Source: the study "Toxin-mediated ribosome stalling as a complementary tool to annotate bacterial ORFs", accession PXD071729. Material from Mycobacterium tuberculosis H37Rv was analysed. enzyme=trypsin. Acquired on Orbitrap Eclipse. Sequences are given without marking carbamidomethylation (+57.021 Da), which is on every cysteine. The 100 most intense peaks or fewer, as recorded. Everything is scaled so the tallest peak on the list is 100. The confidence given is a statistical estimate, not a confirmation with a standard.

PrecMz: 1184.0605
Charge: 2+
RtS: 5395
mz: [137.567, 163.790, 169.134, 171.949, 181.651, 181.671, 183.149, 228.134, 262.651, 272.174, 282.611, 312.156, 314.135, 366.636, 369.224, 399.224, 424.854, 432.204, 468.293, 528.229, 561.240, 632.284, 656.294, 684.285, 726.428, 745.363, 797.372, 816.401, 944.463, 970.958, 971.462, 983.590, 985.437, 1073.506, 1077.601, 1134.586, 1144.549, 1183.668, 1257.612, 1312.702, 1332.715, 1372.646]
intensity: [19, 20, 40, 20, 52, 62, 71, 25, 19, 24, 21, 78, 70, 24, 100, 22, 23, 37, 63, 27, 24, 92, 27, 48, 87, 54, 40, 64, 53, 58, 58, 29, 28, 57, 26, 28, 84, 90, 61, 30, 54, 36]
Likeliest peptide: TDPIPVDQEDLAEQAIAECPR
Estimated confidence: secure
Elemental formula: C99H159N27O38S; Calculated monoisotopic mass: 2366.1060 Da; Precursor error: +0.2 ppm; Explained intensity: 46%; Backbone bonds with an ion: 13 of 20; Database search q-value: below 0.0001; Source protein: Ferredoxin (fdxD, I6X7H4); Position in protein: 36-56; Order not fixed by the main ion series: T1-P3, P5-E9, P20-R21
Peak identities: 272.174 is y2+, 312.156 is internal PVD, 314.135 is b3+, 432.204 is y3+, 561.240 is y4+, 632.284 is y5+, 684.285 is internal PVDQED, 745.363 is y6+, 816.401 is y7+, 944.463 is y8+, 970.958 is y17++, 971.462 is y17++ isotope, 1073.506 is y9+, 1144.549 is y10+, 1257.612 is y11+, 1372.646 is y12+